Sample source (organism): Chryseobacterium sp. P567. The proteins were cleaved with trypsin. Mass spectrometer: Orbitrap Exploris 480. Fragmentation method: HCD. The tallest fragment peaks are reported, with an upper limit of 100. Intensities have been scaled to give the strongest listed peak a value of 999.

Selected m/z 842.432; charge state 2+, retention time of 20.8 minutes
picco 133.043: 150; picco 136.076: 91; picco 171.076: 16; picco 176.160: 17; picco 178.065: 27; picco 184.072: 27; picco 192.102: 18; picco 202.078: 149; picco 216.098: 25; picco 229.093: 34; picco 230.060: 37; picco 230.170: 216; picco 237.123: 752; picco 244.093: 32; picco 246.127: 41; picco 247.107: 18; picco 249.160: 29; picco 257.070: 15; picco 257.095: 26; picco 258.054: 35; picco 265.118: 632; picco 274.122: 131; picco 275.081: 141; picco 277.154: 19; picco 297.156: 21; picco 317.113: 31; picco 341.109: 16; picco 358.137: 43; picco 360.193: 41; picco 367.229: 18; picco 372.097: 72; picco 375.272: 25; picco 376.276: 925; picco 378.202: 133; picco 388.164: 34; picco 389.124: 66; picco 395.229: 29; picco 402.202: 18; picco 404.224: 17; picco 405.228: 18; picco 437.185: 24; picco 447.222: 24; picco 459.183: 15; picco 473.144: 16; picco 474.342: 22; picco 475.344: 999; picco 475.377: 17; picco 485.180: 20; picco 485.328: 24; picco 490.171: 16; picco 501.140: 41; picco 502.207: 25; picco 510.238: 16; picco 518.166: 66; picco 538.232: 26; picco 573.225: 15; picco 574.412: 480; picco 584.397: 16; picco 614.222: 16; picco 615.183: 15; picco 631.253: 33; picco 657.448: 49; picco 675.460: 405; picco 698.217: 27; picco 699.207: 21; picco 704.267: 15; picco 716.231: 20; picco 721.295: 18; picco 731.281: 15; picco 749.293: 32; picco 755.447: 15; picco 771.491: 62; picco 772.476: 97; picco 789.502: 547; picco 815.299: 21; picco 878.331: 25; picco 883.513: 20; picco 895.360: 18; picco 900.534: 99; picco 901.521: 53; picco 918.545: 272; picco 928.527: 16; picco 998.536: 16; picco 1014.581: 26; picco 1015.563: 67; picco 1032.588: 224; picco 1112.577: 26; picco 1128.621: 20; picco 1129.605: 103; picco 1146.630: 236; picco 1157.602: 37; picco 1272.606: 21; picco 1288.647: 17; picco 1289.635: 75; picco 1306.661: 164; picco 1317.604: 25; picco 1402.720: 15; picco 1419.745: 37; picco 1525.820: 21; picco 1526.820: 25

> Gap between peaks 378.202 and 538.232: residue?
The observed gap, 160.030, agrees with the residue mass of cysteine (C) with carbamidomethylation, 160.031.

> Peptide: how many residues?
It contains 12 residues.

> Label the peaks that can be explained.
y1 +K[TMT6plex]: 376.276
y2 +V: 475.344
y3 +V: 574.412
y4 +T: 675.460
y5 +N: 789.502
y6 +E: 918.545
y7 +N: 1032.588
y8 +N: 1146.630
y9 +C[Carbamidomethyl]: 1306.661
y10 +L: 1419.745
b2 +TY: 265.118
b3 +L: 378.202
b4 +C[Carbamidomethyl]: 538.232
b7 +NNE: 895.360
y4-H2O: 657.448
y5-H2O: 771.491
y5-NH3: 772.476
y6-H2O: 900.534
y6-NH3: 901.521
y7-H2O: 1014.581
y7-NH3: 1015.563
y8-H2O: 1128.621
y8-NH3: 1129.605
y9-H2O: 1288.647
y9-NH3: 1289.635
y10-NH3: 1402.720
b2-H2O: 247.107
b3-H2O: 360.193
b6-NH3: 749.293
b7-NH3: 878.331
a2: 237.123
a4: 510.238
int. NT: 216.098
int. NN: 229.093
int. NE: 244.093
int. LC[Carbamidomethyl]-CO: 246.127
int. YL-CO: 249.160
int. LC[Carbamidomethyl]: 274.122
int. C[Carbamidomethyl]N: 275.081
int. YL: 277.154
int. NNE: 358.137
int. LC[Carbamidomethyl]N: 388.164
int. C[Carbamidomethyl]NN: 389.124
int. YLC[Carbamidomethyl]: 437.185
int. NENT: 459.183
int. LC[Carbamidomethyl]NN: 502.207
int. C[Carbamidomethyl]NNE: 518.166
immonium C(cam): 133.043
immonium Y: 136.076
intact tag: 230.170

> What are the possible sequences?
TYLC[Carbamidomethyl]NNENTVVK[TMT6plex]
Confidence in the match: 99%
Not ruled out: nothing close

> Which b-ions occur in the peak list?
b2, b3, b4 and b7.